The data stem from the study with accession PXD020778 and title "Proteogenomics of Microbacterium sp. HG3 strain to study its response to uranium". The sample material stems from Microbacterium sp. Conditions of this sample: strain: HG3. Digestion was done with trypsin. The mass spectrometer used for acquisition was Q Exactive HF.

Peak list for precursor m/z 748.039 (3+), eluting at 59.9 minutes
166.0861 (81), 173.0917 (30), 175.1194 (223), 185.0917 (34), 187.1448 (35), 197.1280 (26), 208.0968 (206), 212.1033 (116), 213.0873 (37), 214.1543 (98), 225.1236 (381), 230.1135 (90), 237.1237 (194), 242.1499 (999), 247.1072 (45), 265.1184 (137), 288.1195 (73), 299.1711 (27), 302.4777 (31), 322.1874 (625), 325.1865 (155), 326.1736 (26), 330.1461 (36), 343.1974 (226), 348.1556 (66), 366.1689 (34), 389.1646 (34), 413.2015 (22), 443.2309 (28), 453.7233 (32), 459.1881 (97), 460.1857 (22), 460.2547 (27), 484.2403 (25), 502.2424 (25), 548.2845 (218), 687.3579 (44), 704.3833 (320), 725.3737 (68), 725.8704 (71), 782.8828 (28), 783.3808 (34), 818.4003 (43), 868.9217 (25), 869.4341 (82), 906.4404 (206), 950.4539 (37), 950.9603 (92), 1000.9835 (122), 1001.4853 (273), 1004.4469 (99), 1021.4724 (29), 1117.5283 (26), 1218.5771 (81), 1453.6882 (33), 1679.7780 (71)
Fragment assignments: 173.0917: internal TA, 175.1194: y(1)+, 212.1033: internal QT-H2O, 214.1543: a(2)+, 225.1236: b(2)-NH3+, 230.1135: internal QT, 237.1237: internal TY-CO, 242.1499: b(2)+, 247.1072: internal TY-H2O, 265.1184: internal TY, 288.1195: internal TAD, 322.1874: y(2)+, 325.1865: b(3)-H2O+, 326.1736: b(3)-NH3+, 343.1974: b(3)+, 389.1646: internal TADT, 453.7233: y(7)++, 548.2845: y(4)+, 687.3579: y(5)-NH3+, 704.3833: y(5)+, 725.3737: y(12)++, 725.8704: y(12)++ iso1, 782.8828: y(13)++, 783.3808: y(13)++ iso1, 818.4003: y(14)++, 868.9217: y(15)++, 906.4404: y(7)+, 950.4539: y(16)++, 1000.9835: y(17)++, 1001.4853: y(17)++ iso1, 1004.4469: y(8)-NH3+, 1021.4724: y(8)+, 1117.5283: y(9)-NH3+, 1218.5771: y(10)-NH3+
Sequences that fit: {"IQTYTADTLTIDSDRPEFR": "99%"}
Elemental formula: C97H152N26O35
Observed mass: 2241.095 Da